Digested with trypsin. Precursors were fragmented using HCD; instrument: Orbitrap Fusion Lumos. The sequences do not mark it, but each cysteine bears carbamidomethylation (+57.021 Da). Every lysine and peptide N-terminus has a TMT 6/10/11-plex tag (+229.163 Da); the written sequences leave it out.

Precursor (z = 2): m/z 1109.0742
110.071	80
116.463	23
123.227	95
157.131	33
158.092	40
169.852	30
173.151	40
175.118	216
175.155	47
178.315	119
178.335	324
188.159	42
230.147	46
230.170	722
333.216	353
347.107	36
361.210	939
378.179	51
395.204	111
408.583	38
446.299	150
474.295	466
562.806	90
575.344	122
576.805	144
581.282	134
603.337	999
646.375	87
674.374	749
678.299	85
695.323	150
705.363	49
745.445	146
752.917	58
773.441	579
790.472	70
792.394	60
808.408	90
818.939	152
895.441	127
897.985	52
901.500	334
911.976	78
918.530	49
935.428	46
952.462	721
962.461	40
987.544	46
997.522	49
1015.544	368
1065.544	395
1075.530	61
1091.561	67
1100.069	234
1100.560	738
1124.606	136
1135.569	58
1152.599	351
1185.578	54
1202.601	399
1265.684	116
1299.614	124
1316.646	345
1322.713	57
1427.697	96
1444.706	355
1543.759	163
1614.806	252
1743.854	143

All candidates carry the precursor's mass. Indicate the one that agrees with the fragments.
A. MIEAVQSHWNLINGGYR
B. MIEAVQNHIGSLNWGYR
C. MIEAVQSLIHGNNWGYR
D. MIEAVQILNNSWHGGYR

The answer is B.

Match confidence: very high, 99%
What each peak is: 110.071 immonium H | 158.092 y1-NH3 | 175.118 y1 | 230.170 cleaved tag | 333.216 a1 | 361.210 b1 | 378.179 y3-NH3 | 395.204 y3 | 446.299 a2 | 474.295 b2 | 575.344 a3 | 576.805 b8++ | 581.282 y4 | 603.337 b3 | 646.375 a4 | 674.374 b4 | 678.299 y5-NH3 | 695.323 y5 | 745.445 a5 | 773.441 b5 | 808.408 y6 | 818.939 b13++ | 895.441 y7 | 901.500 b6 | 911.976 b14++ | 935.428 y8-NH3 | 952.462 y8 | 987.544 a7 | 1015.544 b7 | 1065.544 y9 | 1100.069 precursor-H2O++ | 1100.560 precursor-NH3++ | 1124.606 a8 | 1135.569 b8-NH3 | 1152.599 b8 | 1185.578 y10-NH3 | 1202.601 y10 | 1265.684 b9 | 1299.614 y11-NH3 | 1316.646 y11 | 1322.713 b10 | 1444.706 y12 | 1614.806 y14 | 1743.854 y15